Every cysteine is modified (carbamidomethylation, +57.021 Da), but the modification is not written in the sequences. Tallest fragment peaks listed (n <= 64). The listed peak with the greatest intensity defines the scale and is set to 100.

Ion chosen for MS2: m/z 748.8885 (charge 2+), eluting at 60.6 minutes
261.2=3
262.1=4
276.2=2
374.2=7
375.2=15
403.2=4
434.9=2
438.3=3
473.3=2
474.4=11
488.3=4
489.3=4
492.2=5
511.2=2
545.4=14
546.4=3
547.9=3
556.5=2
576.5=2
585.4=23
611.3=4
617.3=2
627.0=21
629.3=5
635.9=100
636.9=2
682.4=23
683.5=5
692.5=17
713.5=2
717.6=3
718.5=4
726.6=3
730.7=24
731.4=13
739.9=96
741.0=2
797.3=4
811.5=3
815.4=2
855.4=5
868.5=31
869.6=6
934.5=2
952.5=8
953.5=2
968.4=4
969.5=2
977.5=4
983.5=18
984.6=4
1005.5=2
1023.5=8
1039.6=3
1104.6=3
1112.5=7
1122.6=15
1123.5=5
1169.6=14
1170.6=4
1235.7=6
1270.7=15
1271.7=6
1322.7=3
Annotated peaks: 262.1 is y2 +SR; 375.2 is y3 +L; 474.4 is y4 +V; 545.4 is y5 +A; 682.4 is y6 +H; 811.5 is y7 +E; 868.5 is y8 +G; 983.5 is y9 +D; 492.2 is y9 2+; 1112.5 is y10 +E; 1169.6 is y11 +G; 585.4 is y11 2+; 1270.7 is y12 +T; 635.9 is y12 2+; 692.5 is y13 2+ +L; 629.3 is b6; 815.4 is b8 +GE; 952.5 is b9 +H; 1023.5 is b10 +A; 1122.6 is b11 +V; 1235.7 is b12 +L; 1322.7 is b13 +S; 627.0 is y12-H2O 2+; 611.3 is b6-H2O; 797.3 is b8-H2O; 934.5 is b9-H2O; 1005.5 is b10-H2O; 1104.6 is b11-H2O; 739.9 is prec-H2O 2+; 546.4 is y5 13C; 683.5 is y6 13C; 869.6 is y8 13C; 953.5 is b9 13C; 984.6 is y9 13C; 1123.5 is b11 13C; 1170.6 is y11 13C; 1271.7 is y12 13C
Assignment: LLTGEDGEHAVLSR, firm, 99%
Modified residues: none | Error: -0.4 ppm | Intensity explained: 82% | Bond coverage: 13 of 13 | Residues the ladder does not order: none

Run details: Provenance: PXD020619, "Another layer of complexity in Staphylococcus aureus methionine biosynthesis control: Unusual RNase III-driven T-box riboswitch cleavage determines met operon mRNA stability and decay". Origin (species): Staphylococcus aureus subsp. aureus str. Newman. The protease used was trypsin. Fragmentation | CID. The fragment scans are low resolution (about ±0.5 m/z).